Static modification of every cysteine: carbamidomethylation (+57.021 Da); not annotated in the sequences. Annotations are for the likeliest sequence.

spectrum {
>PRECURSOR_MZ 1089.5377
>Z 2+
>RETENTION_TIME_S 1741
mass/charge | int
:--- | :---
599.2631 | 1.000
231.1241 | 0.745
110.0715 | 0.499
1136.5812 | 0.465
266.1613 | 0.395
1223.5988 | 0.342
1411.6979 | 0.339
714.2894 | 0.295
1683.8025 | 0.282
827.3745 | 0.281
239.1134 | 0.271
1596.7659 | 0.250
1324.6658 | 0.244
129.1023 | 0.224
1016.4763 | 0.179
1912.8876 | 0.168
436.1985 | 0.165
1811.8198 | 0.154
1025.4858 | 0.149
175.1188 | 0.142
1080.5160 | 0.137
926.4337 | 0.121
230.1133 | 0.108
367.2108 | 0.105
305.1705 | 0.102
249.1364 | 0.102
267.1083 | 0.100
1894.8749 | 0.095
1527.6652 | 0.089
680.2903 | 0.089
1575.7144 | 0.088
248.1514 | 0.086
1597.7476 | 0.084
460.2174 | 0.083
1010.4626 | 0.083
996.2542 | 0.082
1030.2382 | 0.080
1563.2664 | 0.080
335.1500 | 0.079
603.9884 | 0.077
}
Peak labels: y1 at 175.1188, y2 at 335.1500, y3 at 436.1985, y4 at 599.2631, y5 at 714.2894, y6 at 827.3745, y7 at 926.4337, y9 at 1136.5812, y10 at 1223.5988, y11 at 1324.6658, y12 at 1411.6979, y14 at 1596.7659, y15 at 1683.8025, y17 at 1912.8876, y18++ at 1025.4858, b2 at 266.1613, b3 at 367.2108, y17-H2O at 1894.8749, y18-H2O++ at 1016.4763, b2-H2O at 248.1514, b2-NH3 at 249.1364, precursor-H2O++ at 1080.5160, int(TQ) at 230.1133, int(HT) at 239.1134, Imm-H at 110.0715
Likeliest peptide: KHTQSGQSTSPLVIDYTCR
Conf.: 99%
Elemental formula: C91H148N28O32S
Theoretical neutral mass: 2177.0535 Da
Precursor mass error: +3.4 ppm
Cleavages seen: 16 of 18
Observed mass: 2177.061 Da

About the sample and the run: Experimental condition: run type: standard. Fragmentation type: HCD. These are synthetic peptides, not a digest.